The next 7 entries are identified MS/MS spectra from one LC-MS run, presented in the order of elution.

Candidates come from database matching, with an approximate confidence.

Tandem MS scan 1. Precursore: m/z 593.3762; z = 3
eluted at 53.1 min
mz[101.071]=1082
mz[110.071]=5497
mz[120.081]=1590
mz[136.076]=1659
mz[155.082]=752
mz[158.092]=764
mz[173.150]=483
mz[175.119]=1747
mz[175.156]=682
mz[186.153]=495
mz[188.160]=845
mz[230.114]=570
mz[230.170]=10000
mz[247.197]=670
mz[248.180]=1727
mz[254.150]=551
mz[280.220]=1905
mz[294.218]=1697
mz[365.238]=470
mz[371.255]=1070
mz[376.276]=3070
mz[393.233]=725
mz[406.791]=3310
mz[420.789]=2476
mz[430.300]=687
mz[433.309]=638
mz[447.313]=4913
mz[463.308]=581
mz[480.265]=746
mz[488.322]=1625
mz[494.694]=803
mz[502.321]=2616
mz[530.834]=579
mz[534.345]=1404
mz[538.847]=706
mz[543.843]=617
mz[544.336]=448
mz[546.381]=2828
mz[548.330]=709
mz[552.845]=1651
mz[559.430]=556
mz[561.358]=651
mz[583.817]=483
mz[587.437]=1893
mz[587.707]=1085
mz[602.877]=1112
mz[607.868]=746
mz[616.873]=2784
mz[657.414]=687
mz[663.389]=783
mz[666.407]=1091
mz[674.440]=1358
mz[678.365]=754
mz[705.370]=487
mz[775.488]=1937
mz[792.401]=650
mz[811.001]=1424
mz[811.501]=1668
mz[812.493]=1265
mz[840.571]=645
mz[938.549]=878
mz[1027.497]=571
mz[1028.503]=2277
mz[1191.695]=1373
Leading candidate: (+229.16)-K(+229.16)PGVYTQVAK(+229.16) [almost certain]
Chemical formula: C74[13C]12H143N16[15N]3O20
Monoisotopic mass: 1777.1070 Da
Annotation:
mz[101.071]=1082 "Imm-Q"
mz[110.071]=5497 "?"
mz[120.081]=1590 "?"
mz[136.076]=1659 "Imm-Y"
mz[155.082]=752 "int(PG)"
mz[158.092]=764 "?"
mz[173.150]=483 "?"
mz[175.119]=1747 "?"
mz[175.156]=682 "?"
mz[186.153]=495 "?"
mz[188.160]=845 "?"
mz[230.114]=570 "int(TQ)"
mz[230.170]=10000 "whole tag"
mz[247.197]=670 "?"
mz[248.180]=1727 "?"
mz[254.150]=551 "int(PGV)"
mz[280.220]=1905 "?"
mz[294.218]=1697 "b(1)^2"
mz[365.238]=470 "?"
mz[371.255]=1070 "b(3)^2"
mz[376.276]=3070 "y(1)"
mz[393.233]=725 "?"
mz[406.791]=3310 "?"
mz[420.789]=2476 "b(4)^2"
mz[430.300]=687 "?"
mz[433.309]=638 "?"
mz[447.313]=4913 "y(2)"
mz[463.308]=581 "?"
mz[480.265]=746 "?"
mz[488.322]=1625 "?"
mz[494.694]=803 "?"
mz[502.321]=2616 "b(5)^2"
mz[530.834]=579 "?"
mz[534.345]=1404 "?"
mz[538.847]=706 "?"
mz[543.843]=617 "b(6)-H2O^2"
mz[544.336]=448 "b(6)-NH3^2"
mz[546.381]=2828 "y(3)"
mz[548.330]=709 "?"
mz[552.845]=1651 "b(6)^2"
mz[559.430]=556 "a(1)"
mz[561.358]=651 "?"
mz[583.817]=483 "?"
mz[587.437]=1893 "?"
mz[587.707]=1085 "parent-NH3^3"
mz[602.877]=1112 "?"
mz[607.868]=746 "b(7)-H2O^2"
mz[616.873]=2784 "b(7)^2"
mz[657.414]=687 "y(4)-NH3"
mz[663.389]=783 "?"
mz[666.407]=1091 "b(8)^2"
mz[674.440]=1358 "y(4)"
mz[678.365]=754 "?"
mz[705.370]=487 "?"
mz[775.488]=1937 "y(5)"
mz[792.401]=650 "?"
mz[811.001]=1424 "?"
mz[811.501]=1668 "?"
mz[812.493]=1265 "?"
mz[840.571]=645 "b(4)"
mz[938.549]=878 "y(6)"
mz[1027.497]=571 "?"
mz[1028.503]=2277 "?"
mz[1191.695]=1373 "y(9)"

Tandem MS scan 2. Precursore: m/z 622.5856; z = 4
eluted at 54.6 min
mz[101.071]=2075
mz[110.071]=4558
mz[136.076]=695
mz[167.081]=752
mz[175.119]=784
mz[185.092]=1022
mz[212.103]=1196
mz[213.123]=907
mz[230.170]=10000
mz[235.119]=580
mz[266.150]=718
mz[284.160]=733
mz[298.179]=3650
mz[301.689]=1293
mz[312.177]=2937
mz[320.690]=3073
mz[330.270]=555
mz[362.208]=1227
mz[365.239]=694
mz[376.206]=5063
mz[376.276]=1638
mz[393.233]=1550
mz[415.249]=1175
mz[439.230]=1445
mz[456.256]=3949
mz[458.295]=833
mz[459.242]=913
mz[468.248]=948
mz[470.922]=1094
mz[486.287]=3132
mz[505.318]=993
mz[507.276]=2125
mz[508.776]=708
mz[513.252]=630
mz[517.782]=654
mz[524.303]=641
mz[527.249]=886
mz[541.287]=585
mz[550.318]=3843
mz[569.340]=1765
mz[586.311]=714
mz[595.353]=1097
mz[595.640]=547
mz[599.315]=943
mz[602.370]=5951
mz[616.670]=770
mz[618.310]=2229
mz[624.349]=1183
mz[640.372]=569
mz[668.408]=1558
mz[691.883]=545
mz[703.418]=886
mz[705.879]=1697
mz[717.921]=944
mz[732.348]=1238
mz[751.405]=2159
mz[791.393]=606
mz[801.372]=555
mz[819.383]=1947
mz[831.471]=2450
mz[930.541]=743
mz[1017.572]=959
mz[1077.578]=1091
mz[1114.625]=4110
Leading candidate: (+229.16)-WSDNSPHK(+229.16)PNYTPEK(+229.16) [almost certain]
Chemical formula: C104[13C]12H174N25[15N]3O32
Monoisotopic mass: 2486.3163 Da
Annotation:
mz[101.071]=2075 "?"
mz[110.071]=4558 "Imm-H"
mz[136.076]=695 "Imm-Y"
mz[167.081]=752 "?"
mz[175.119]=784 "?"
mz[185.092]=1022 "?"
mz[212.103]=1196 "?"
mz[213.123]=907 "?"
mz[230.170]=10000 "whole tag"
mz[235.119]=580 "?"
mz[266.150]=718 "?"
mz[284.160]=733 "?"
mz[298.179]=3650 "?"
mz[301.689]=1293 "y(3)^2"
mz[312.177]=2937 "?"
mz[320.690]=3073 "?"
mz[330.270]=555 "?"
mz[362.208]=1227 "?"
mz[365.239]=694 "?"
mz[376.206]=5063 "?"
mz[376.276]=1638 "y(1)"
mz[393.233]=1550 "?"
mz[415.249]=1175 "?"
mz[439.230]=1445 "?"
mz[456.256]=3949 "?"
mz[458.295]=833 "?"
mz[459.242]=913 "?"
mz[468.248]=948 "?"
mz[470.922]=1094 "b(8)^3"
mz[486.287]=3132 "?"
mz[505.318]=993 "y(2)"
mz[507.276]=2125 "?"
mz[508.776]=708 "?"
mz[513.252]=630 "?"
mz[517.782]=654 "?"
mz[524.303]=641 "?"
mz[527.249]=886 "b(7)^2"
mz[541.287]=585 "b(10)^3"
mz[550.318]=3843 "?"
mz[569.340]=1765 "?"
mz[586.311]=714 "?"
mz[595.353]=1097 "?"
mz[595.640]=547 "b(11)^3"
mz[599.315]=943 "?"
mz[602.370]=5951 "y(3)"
mz[616.670]=770 "?"
mz[618.310]=2229 "b(3)"
mz[624.349]=1183 "?"
mz[640.372]=569 "?"
mz[668.408]=1558 "?"
mz[691.883]=545 "?"
mz[703.418]=886 "y(4)"
mz[705.879]=1697 "b(8)^2"
mz[717.921]=944 "y(8)^2"
mz[732.348]=1238 "b(4)"
mz[751.405]=2159 "?"
mz[791.393]=606 "a(5)"
mz[801.372]=555 "b(5)-H2O"
mz[819.383]=1947 "b(5)"
mz[831.471]=2450 "?"
mz[930.541]=743 "?"
mz[1017.572]=959 "?"
mz[1077.578]=1091 "y(7)"
mz[1114.625]=4110 "?"
Probable co-eluting peptide: (+229.16)-GQAHQPSVYVLPPSR [z=3] - y(1) (175.119) | b(2) (415.249) | y(4) (456.256) | b(3) (486.287) | y(5) (569.340) | y(6) (668.408) | b(5) (751.405) | y(7) (831.471) | y(8) (930.541) | y(9) (1017.572) | y(10) (1114.625)

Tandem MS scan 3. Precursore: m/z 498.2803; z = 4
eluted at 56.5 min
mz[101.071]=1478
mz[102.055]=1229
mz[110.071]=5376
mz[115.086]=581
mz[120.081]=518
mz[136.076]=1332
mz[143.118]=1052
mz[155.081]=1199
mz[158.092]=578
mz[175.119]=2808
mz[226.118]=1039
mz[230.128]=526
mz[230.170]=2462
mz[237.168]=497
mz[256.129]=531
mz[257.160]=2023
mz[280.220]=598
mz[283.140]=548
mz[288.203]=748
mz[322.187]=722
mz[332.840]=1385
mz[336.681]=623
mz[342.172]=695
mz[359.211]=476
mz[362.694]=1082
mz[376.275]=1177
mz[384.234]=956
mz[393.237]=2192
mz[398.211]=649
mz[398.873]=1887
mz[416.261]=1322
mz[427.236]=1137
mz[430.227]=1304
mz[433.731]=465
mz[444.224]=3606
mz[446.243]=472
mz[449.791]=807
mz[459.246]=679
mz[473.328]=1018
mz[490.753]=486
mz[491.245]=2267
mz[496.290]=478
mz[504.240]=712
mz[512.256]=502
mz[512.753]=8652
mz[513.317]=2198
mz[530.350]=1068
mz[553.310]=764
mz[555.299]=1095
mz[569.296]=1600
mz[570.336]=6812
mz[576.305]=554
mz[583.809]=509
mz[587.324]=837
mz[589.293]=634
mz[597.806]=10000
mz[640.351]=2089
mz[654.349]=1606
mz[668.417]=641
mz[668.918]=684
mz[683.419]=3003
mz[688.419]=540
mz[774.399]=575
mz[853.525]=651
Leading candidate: (+229.16)-ENREEHLGILGPQLR [almost certain]
Chemical formula: C83[13C]4H145N26[15N]O26
Monoisotopic mass: 1989.0959 Da
Annotation:
mz[101.071]=1478 "Imm-Q"
mz[102.055]=1229 "Imm-E"
mz[110.071]=5376 "Imm-H"
mz[115.086]=581 "?"
mz[120.081]=518 "?"
mz[136.076]=1332 "?"
mz[143.118]=1052 "?"
mz[155.081]=1199 "int(GP)"
mz[158.092]=578 "y(1)-NH3"
mz[175.119]=2808 "y(1)"
mz[226.118]=1039 "int(PQ)"
mz[230.128]=526 "?"
mz[230.170]=2462 "whole tag"
mz[237.168]=497 "?"
mz[256.129]=531 "?"
mz[257.160]=2023 "y(4)^2"
mz[280.220]=598 "?"
mz[283.140]=548 "int(GPQ)"
mz[288.203]=748 "y(2)"
mz[322.187]=722 "?"
mz[332.840]=1385 "?"
mz[336.681]=623 "?"
mz[342.172]=695 "b(6)^3"
mz[359.211]=476 "b(1)"
mz[362.694]=1082 "?"
mz[376.275]=1177 "?"
mz[384.234]=956 "?"
mz[393.237]=2192 "?"
mz[398.211]=649 "?"
mz[398.873]=1887 "b(8)^3"
mz[416.261]=1322 "y(3)"
mz[427.236]=1137 "?"
mz[430.227]=1304 "?"
mz[433.731]=465 "?"
mz[444.224]=3606 "b(5)^2"
mz[446.243]=472 "?"
mz[449.791]=807 "?"
mz[459.246]=679 "?"
mz[473.328]=1018 "?"
mz[490.753]=486 "?"
mz[491.245]=2267 "?"
mz[496.290]=478 "y(4)-NH3"
mz[504.240]=712 "b(6)-NH3^2"
mz[512.256]=502 "?"
mz[512.753]=8652 "b(6)^2"
mz[513.317]=2198 "y(4)"
mz[530.350]=1068 "?"
mz[553.310]=764 "y(5)-NH3"
mz[555.299]=1095 "?"
mz[569.296]=1600 "b(7)^2"
mz[570.336]=6812 "y(5)"
mz[576.305]=554 "?"
mz[583.809]=509 "?"
mz[587.324]=837 "?"
mz[589.293]=634 "b(8)-NH3^2"
mz[597.806]=10000 "b(8)^2"
mz[640.351]=2089 "?"
mz[654.349]=1606 "b(9)^2"
mz[668.417]=641 "?"
mz[668.918]=684 "?"
mz[683.419]=3003 "y(6)"
mz[688.419]=540 "?"
mz[774.399]=575 "?"
mz[853.525]=651 "y(8)"

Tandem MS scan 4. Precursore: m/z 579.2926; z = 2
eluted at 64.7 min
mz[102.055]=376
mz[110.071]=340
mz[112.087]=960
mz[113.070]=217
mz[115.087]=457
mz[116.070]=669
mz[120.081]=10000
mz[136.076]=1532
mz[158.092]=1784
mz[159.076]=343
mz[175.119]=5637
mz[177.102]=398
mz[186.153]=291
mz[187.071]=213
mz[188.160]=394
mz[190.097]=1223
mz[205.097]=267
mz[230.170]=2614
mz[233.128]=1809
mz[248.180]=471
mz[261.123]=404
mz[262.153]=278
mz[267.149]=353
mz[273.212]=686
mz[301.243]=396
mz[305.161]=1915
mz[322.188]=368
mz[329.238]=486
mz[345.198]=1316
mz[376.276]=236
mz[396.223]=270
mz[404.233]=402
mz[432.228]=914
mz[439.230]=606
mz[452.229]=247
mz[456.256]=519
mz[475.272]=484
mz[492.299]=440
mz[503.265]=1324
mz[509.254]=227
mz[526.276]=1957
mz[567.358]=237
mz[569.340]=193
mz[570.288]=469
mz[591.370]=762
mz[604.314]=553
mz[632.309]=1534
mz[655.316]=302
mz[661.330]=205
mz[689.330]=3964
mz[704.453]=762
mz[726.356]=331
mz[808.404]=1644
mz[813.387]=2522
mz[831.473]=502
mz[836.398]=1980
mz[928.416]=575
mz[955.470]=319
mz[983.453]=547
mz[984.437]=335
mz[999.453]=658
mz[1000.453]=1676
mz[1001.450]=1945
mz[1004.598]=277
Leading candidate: (+229.16)-DSAEGFFR [almost certain]
Chemical formula: C49[13C]4H77N12[15N]O16
Monoisotopic mass: 1156.5716 Da
Annotation:
mz[102.055]=376 "Imm-E"
mz[110.071]=340 "?"
mz[112.087]=960 "Imm-R-NH3"
mz[113.070]=217 "?"
mz[115.087]=457 "?"
mz[116.070]=669 "?"
mz[120.081]=10000 "Imm-F"
mz[136.076]=1532 "?"
mz[158.092]=1784 "y(1)-NH3"
mz[159.076]=343 "int(SA)"
mz[175.119]=5637 "y(1)"
mz[177.102]=398 "int(GF-CO)"
mz[186.153]=291 "?"
mz[187.071]=213 "int(EG)"
mz[188.160]=394 "?"
mz[190.097]=1223 "?"
mz[205.097]=267 "int(GF)"
mz[230.170]=2614 "whole tag"
mz[233.128]=1809 "?"
mz[248.180]=471 "?"
mz[261.123]=404 "?"
mz[262.153]=278 "?"
mz[267.149]=353 "?"
mz[273.212]=686 "?"
mz[301.243]=396 "?"
mz[305.161]=1915 "y(2)-NH3"
mz[322.188]=368 "y(2)"
mz[329.238]=486 "?"
mz[345.198]=1316 "b(1)"
mz[376.276]=236 "?"
mz[396.223]=270 "?"
mz[404.233]=402 "a(2)"
mz[432.228]=914 "b(2)"
mz[439.230]=606 "?"
mz[452.229]=247 "y(3)-NH3"
mz[456.256]=519 "?"
mz[475.272]=484 "a(3)"
mz[492.299]=440 "?"
mz[503.265]=1324 "b(3)"
mz[509.254]=227 "y(4)-NH3"
mz[526.276]=1957 "y(4)"
mz[567.358]=237 "?"
mz[569.340]=193 "?"
mz[570.288]=469 "parent-H2O^2"
mz[591.370]=762 "?"
mz[604.314]=553 "a(4)"
mz[632.309]=1534 "b(4)"
mz[655.316]=302 "y(5)"
mz[661.330]=205 "a(5)"
mz[689.330]=3964 "b(5)"
mz[704.453]=762 "?"
mz[726.356]=331 "y(6)"
mz[808.404]=1644 "a(6)"
mz[813.387]=2522 "y(7)"
mz[831.473]=502 "?"
mz[836.398]=1980 "b(6)"
mz[928.416]=575 "?"
mz[955.470]=319 "?"
mz[983.453]=547 "?"
mz[984.437]=335 "?"
mz[999.453]=658 "?"
mz[1000.453]=1676 "?"
mz[1001.450]=1945 "?"
mz[1004.598]=277 "?"

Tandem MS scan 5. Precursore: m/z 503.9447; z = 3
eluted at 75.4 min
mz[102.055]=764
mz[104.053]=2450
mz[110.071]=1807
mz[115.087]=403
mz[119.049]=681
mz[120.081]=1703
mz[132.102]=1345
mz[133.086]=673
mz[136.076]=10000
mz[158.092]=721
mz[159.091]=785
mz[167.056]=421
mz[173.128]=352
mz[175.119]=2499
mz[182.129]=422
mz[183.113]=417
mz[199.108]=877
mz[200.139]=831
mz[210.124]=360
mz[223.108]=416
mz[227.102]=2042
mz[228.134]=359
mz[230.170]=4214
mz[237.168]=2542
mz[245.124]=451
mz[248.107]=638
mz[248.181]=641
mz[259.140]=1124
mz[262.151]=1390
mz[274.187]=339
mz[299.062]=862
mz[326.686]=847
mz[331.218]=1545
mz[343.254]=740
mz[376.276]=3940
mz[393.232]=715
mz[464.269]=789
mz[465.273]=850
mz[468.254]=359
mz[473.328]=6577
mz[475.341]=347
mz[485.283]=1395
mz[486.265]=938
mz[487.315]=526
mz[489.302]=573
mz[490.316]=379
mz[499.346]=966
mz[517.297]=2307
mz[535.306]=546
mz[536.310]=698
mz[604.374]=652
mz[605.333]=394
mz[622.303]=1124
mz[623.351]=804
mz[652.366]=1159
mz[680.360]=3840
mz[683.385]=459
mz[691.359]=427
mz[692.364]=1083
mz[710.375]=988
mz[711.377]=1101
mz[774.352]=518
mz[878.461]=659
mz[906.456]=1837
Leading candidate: (+229.16)-TWYPEMPK(+229.16) [almost certain]
Chemical formula: C66[13C]8H110N12[15N]2O17S
Monoisotopic mass: 1508.8103 Da
Protein's organism: Canis lupus
Annotation:
mz[102.055]=764 "Imm-E"
mz[104.053]=2450 "Imm-M"
mz[110.071]=1807 "?"
mz[115.087]=403 "?"
mz[119.049]=681 "?"
mz[120.081]=1703 "?"
mz[132.102]=1345 "?"
mz[133.086]=673 "?"
mz[136.076]=10000 "Imm-Y"
mz[158.092]=721 "?"
mz[159.091]=785 "Imm-W"
mz[167.056]=421 "?"
mz[173.128]=352 "?"
mz[175.119]=2499 "?"
mz[182.129]=422 "?"
mz[183.113]=417 "?"
mz[199.108]=877 "int(PE-CO)"
mz[200.139]=831 "?"
mz[210.124]=360 "?"
mz[223.108]=416 "?"
mz[227.102]=2042 "int(PE)"
mz[228.134]=359 "?"
mz[230.170]=4214 "whole tag"
mz[237.168]=2542 "y(2)^2"
mz[245.124]=451 "?"
mz[248.107]=638 "?"
mz[248.181]=641 "?"
mz[259.140]=1124 "?"
mz[262.151]=1390 "?"
mz[274.187]=339 "?"
mz[299.062]=862 "?"
mz[326.686]=847 "?"
mz[331.218]=1545 "b(1)"
mz[343.254]=740 "?"
mz[376.276]=3940 "y(1)"
mz[393.232]=715 "?"
mz[464.269]=789 "?"
mz[465.273]=850 "?"
mz[468.254]=359 "?"
mz[473.328]=6577 "y(2)"
mz[475.341]=347 "?"
mz[485.283]=1395 "?"
mz[486.265]=938 "?"
mz[487.315]=526 "?"
mz[489.302]=573 "a(2)"
mz[490.316]=379 "?"
mz[499.346]=966 "?"
mz[517.297]=2307 "b(2)"
mz[535.306]=546 "?"
mz[536.310]=698 "?"
mz[604.374]=652 "y(3)"
mz[605.333]=394 "?"
mz[622.303]=1124 "?"
mz[623.351]=804 "?"
mz[652.366]=1159 "a(3)"
mz[680.360]=3840 "b(3)"
mz[683.385]=459 "?"
mz[691.359]=427 "?"
mz[692.364]=1083 "?"
mz[710.375]=988 "?"
mz[711.377]=1101 "?"
mz[774.352]=518 "?"
mz[878.461]=659 "a(5)"
mz[906.456]=1837 "b(5)"

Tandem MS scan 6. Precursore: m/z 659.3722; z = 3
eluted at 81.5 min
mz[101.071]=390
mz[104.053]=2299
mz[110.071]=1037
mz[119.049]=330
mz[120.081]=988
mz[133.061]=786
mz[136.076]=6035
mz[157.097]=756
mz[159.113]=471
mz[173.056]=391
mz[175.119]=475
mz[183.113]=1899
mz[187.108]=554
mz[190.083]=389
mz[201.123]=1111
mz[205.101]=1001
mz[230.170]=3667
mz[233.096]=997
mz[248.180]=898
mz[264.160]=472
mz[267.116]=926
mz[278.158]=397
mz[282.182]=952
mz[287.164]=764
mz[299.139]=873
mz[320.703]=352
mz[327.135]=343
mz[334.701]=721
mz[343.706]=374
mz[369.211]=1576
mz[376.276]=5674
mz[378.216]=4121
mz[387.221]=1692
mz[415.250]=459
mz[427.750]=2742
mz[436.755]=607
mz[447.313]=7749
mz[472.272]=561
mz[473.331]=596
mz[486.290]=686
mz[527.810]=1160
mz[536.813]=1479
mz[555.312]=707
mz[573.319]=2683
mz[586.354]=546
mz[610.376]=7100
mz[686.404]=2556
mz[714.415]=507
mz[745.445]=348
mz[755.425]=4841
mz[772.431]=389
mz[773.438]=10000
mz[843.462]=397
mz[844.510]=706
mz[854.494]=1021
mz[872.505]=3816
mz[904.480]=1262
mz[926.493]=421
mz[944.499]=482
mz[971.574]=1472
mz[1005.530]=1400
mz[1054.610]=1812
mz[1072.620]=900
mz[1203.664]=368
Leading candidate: (+229.16)-GQGTLSVVTMYYAK(+229.16) [almost certain]
Chemical formula: C84[13C]8H148N18[15N]2O25S
Monoisotopic mass: 1975.0854 Da
Protein's organism: Canis lupus
Annotation:
mz[101.071]=390 "Imm-Q"
mz[104.053]=2299 "Imm-M"
mz[110.071]=1037 "?"
mz[119.049]=330 "?"
mz[120.081]=988 "?"
mz[133.061]=786 "?"
mz[136.076]=6035 "Imm-Y"
mz[157.097]=756 "?"
mz[159.113]=471 "int(SV-CO)"
mz[173.056]=391 "?"
mz[175.119]=475 "?"
mz[183.113]=1899 "int(LS-H2O)"
mz[187.108]=554 "int(SV)"
mz[190.083]=389 "?"
mz[201.123]=1111 "int(LS)"
mz[205.101]=1001 "int(TM-CO)"
mz[230.170]=3667 "whole tag"
mz[233.096]=997 "int(TM)"
mz[248.180]=898 "?"
mz[264.160]=472 "?"
mz[267.116]=926 "?"
mz[278.158]=397 "?"
mz[282.182]=952 "?"
mz[287.164]=764 "?"
mz[299.139]=873 "int(YY-CO)"
mz[320.703]=352 "?"
mz[327.135]=343 "int(YY)"
mz[334.701]=721 "?"
mz[343.706]=374 "?"
mz[369.211]=1576 "?"
mz[376.276]=5674 "y(1)"
mz[378.216]=4121 "?"
mz[387.221]=1692 "y(4)^2"
mz[415.250]=459 "b(2)"
mz[427.750]=2742 "?"
mz[436.755]=607 "?"
mz[447.313]=7749 "y(2)"
mz[472.272]=561 "b(3)"
mz[473.331]=596 "?"
mz[486.290]=686 "?"
mz[527.810]=1160 "?"
mz[536.813]=1479 "?"
mz[555.312]=707 "b(4)-H2O"
mz[573.319]=2683 "b(4)"
mz[586.354]=546 "?"
mz[610.376]=7100 "y(3)"
mz[686.404]=2556 "b(5)"
mz[714.415]=507 "?"
mz[745.445]=348 "a(6)"
mz[755.425]=4841 "b(6)-H2O"
mz[772.431]=389 "y(12)-H2O^2"
mz[773.438]=10000 "b(6)"
mz[843.462]=397 "?"
mz[844.510]=706 "a(7)"
mz[854.494]=1021 "b(7)-H2O"
mz[872.505]=3816 "b(7)"
mz[904.480]=1262 "y(5)"
mz[926.493]=421 "?"
mz[944.499]=482 "?"
mz[971.574]=1472 "b(8)"
mz[1005.530]=1400 "y(6)"
mz[1054.610]=1812 "b(9)-H2O"
mz[1072.620]=900 "b(9)"
mz[1203.664]=368 "b(10)"

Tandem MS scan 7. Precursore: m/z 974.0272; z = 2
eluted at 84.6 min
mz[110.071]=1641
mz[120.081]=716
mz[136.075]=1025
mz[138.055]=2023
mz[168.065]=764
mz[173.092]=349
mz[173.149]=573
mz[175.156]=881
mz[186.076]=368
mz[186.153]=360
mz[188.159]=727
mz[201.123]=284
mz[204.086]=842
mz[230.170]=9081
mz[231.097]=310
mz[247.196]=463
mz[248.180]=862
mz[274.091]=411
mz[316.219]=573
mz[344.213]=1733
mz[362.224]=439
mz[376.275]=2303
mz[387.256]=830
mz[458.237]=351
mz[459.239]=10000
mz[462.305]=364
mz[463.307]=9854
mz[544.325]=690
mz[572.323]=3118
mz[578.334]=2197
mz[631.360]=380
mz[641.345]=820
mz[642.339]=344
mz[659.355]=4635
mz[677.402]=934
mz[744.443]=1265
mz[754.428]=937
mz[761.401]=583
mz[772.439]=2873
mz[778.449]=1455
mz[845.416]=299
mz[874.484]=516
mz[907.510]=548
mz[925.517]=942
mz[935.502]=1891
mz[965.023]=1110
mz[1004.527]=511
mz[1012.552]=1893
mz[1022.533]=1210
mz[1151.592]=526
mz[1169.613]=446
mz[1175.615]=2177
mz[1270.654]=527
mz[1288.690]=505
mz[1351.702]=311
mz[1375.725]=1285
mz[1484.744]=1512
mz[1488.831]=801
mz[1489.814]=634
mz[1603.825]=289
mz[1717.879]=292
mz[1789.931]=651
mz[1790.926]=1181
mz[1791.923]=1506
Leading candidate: (+229.16)-NDISIYSFTVDSK(+229.16) [almost certain]
Chemical formula: C82[13C]8H141N17[15N]2O28
Monoisotopic mass: 1946.0403 Da
Protein's organism: Canis lupus
Annotation:
mz[110.071]=1641 "?"
mz[120.081]=716 "Imm-F"
mz[136.075]=1025 "Imm-Y"
mz[138.055]=2023 "?"
mz[168.065]=764 "?"
mz[173.092]=349 "?"
mz[173.149]=573 "?"
mz[175.156]=881 "?"
mz[186.076]=368 "?"
mz[186.153]=360 "?"
mz[188.159]=727 "?"
mz[201.123]=284 "int(IS)"
mz[204.086]=842 "?"
mz[230.170]=9081 "whole tag"
mz[231.097]=310 "?"
mz[247.196]=463 "?"
mz[248.180]=862 "?"
mz[274.091]=411 "?"
mz[316.219]=573 "a(1)"
mz[344.213]=1733 "b(1)"
mz[362.224]=439 "?"
mz[376.275]=2303 "y(1)"
mz[387.256]=830 "?"
mz[458.237]=351 "?"
mz[459.239]=10000 "b(2)"
mz[462.305]=364 "?"
mz[463.307]=9854 "y(2)"
mz[544.325]=690 "a(3)"
mz[572.323]=3118 "b(3)"
mz[578.334]=2197 "y(3)"
mz[631.360]=380 "a(4)"
mz[641.345]=820 "b(4)-H2O"
mz[642.339]=344 "?"
mz[659.355]=4635 "b(4)"
mz[677.402]=934 "y(4)"
mz[744.443]=1265 "a(5)"
mz[754.428]=937 "b(5)-H2O"
mz[761.401]=583 "?"
mz[772.439]=2873 "b(5)"
mz[778.449]=1455 "y(5)"
mz[845.416]=299 "?"
mz[874.484]=516 "?"
mz[907.510]=548 "y(6)-H2O"
mz[925.517]=942 "y(6)"
mz[935.502]=1891 "b(6)"
mz[965.023]=1110 "parent-H2O^2"
mz[1004.527]=511 "b(7)-H2O"
mz[1012.552]=1893 "y(7)"
mz[1022.533]=1210 "b(7)"
mz[1151.592]=526 "b(8)-H2O"
mz[1169.613]=446 "b(8)"
mz[1175.615]=2177 "y(8)"
mz[1270.654]=527 "b(9)"
mz[1288.690]=505 "y(9)"
mz[1351.702]=311 "b(10)-H2O"
mz[1375.725]=1285 "y(10)"
mz[1484.744]=1512 "b(11)"
mz[1488.831]=801 "?"
mz[1489.814]=634 "?"
mz[1603.825]=289 "y(12)"
mz[1717.879]=292 "?"
mz[1789.931]=651 "?"
mz[1790.926]=1181 "?"
mz[1791.923]=1506 "?"

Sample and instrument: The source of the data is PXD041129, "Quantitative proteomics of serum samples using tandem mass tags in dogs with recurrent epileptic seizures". Sample source (organism): Canis lupus. Serum proteins reduced, alkylated, acetone precipitated, trypsin digested, TMT six-plex labeled, combined with internal standard pool; nanoLC C18 120 min gradient, Q Exactive Plus DDA Top8. Digestion was done with trypsin.